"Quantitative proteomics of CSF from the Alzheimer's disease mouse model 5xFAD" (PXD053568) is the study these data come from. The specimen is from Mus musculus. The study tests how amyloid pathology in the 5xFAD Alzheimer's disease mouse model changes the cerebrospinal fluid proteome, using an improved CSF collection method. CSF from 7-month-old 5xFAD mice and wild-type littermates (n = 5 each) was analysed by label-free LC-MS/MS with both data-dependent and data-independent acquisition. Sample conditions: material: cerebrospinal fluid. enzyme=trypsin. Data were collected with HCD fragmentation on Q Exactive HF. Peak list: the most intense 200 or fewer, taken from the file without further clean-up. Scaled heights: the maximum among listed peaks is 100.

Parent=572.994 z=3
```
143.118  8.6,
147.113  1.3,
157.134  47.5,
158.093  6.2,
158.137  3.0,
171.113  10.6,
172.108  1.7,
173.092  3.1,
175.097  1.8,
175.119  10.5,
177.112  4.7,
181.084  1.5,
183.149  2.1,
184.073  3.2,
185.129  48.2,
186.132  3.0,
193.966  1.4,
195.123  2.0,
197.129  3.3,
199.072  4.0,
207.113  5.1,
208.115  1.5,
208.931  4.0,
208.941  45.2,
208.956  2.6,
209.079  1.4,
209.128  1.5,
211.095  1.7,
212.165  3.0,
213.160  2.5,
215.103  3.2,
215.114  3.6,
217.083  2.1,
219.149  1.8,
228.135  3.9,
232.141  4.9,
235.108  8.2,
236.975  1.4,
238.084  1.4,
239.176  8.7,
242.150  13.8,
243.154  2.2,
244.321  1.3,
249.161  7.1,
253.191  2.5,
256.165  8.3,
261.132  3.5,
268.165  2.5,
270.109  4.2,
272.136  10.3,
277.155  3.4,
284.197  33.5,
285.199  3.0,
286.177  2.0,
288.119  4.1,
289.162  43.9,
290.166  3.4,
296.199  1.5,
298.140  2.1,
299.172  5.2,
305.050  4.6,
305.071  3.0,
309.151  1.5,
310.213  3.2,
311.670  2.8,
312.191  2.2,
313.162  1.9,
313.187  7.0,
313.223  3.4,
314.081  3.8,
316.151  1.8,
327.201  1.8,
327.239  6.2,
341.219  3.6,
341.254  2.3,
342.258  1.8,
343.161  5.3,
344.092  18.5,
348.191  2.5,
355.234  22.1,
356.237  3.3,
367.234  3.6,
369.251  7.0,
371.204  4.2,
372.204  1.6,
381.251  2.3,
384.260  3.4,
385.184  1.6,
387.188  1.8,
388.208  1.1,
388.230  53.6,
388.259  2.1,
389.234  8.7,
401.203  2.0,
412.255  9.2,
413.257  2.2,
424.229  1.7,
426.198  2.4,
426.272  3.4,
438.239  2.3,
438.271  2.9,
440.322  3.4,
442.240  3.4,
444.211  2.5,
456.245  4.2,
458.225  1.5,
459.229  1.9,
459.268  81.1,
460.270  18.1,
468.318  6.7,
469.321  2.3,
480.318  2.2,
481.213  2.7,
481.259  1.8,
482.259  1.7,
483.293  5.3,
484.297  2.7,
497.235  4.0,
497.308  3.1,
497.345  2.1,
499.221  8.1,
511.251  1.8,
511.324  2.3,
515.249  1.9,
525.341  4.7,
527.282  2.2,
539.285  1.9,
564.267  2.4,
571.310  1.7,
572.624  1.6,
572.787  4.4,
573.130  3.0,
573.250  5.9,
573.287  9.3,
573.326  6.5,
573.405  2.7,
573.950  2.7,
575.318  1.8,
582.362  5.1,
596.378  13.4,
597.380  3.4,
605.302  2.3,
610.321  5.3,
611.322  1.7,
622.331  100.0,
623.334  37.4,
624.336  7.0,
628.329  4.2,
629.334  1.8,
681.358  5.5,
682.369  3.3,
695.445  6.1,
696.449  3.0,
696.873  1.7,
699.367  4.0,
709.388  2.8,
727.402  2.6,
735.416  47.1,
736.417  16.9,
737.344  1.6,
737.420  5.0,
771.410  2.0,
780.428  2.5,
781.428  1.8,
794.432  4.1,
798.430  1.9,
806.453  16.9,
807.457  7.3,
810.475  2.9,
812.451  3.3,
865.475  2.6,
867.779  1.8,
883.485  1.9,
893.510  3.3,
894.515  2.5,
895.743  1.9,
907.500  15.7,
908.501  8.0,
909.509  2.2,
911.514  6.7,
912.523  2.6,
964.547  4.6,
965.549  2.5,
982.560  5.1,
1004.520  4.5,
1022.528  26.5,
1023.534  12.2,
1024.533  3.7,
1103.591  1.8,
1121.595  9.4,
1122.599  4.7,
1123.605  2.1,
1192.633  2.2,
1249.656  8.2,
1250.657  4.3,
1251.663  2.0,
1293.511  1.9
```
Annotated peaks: 175.12 (y1), 232.14 (y2), 289.16 (y3), 388.23 (y4), 459.27 (y5), 622.33 (y6), 311.67 (y6^2), 735.42 (y7), 806.45 (y8), 907.50 (y9), 1022.53 (y10), 1121.60 (y11), 1192.63 (y12), 1249.66 (y13), 185.13 (b2), 284.20 (b3), 355.23 (b4), 468.32 (b5), 525.34 (b6), 596.38 (b7), 695.45 (b8), 810.48 (b9), 911.51 (b10), 982.56 (b11), 158.09 (y1-NH3), 215.11 (y2-NH3), 272.14 (y3-NH3), 371.20 (y4-NH3), 442.24 (y5-NH3), 605.30 (y6-NH3), 1004.52 (y10-H2O), 1103.59 (y11-H2O), 893.51 (b10-H2O), 964.55 (b11-H2O), 157.13 (a2), 327.24 (a4), 440.32 (a5), 497.35 (a6), 143.12 (internal VA-CO), 171.11 (internal VA), 173.09 (internal TA), 199.07 (internal DT-H2O), 207.11 (internal YA-CO), 213.16 (internal LV), 215.10 (internal VD), 217.08 (internal DT), 228.14 (internal GAV), 235.11 (internal YA), 242.15 (internal ALG), 249.16 (internal LY-CO), 268.17 (internal TAL-H2O), 270.11 (internal DTA-H2O), 277.16 (internal LY), 286.18 (internal TAL), 288.12 (internal DTA), 298.14 (internal VDT-H2O), 313.19 (internal ALGA), 316.15 (internal VDT), 341.22 (internal VALG), 343.16 (internal GAVD), 348.19 (internal ALY), 387.19 (internal AVDT), 401.20 (internal DTAL), 158.14 (a2+i), 186.13 (b2+i), 208.12 (internal YA-CO+i), 243.15 (internal ALG+i), 285.20 (b3+i), 290.17 (y3+i), 356.24 (b4+i), 372.20 (y4-NH3+i), 389.23 (y4+i), 460.27 (y5+i), 469.32 (b5+i), 597.38 (b7+i), 623.33 (y6+i), 624.34 (y6+2i), 696.45 (b8+i), 736.42 (y7+i), 737.42 (y7+2i), 807.46 (y8+i), 894.52 (b10-H2O+i), 908.50 (y9+i), 909.51 (y9+2i), 912.52 (b10+i), 965.55 (b11-H2O+i), 1023.53 (y10+i), 1024.53 (y10+2i), 1122.60 (y11+i), 1123.61 (y11+2i), 1250.66 (y13+i), 1251.66 (y13+2i)
Potential peptides:
1. ALVALGAVDTALYAVGGR, firm, 99%
Modifications: none | Calculated mass: 1715.9570 Da | Matched intensity: 72% | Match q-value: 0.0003 | Order not fixed by the main ion series: A1-L2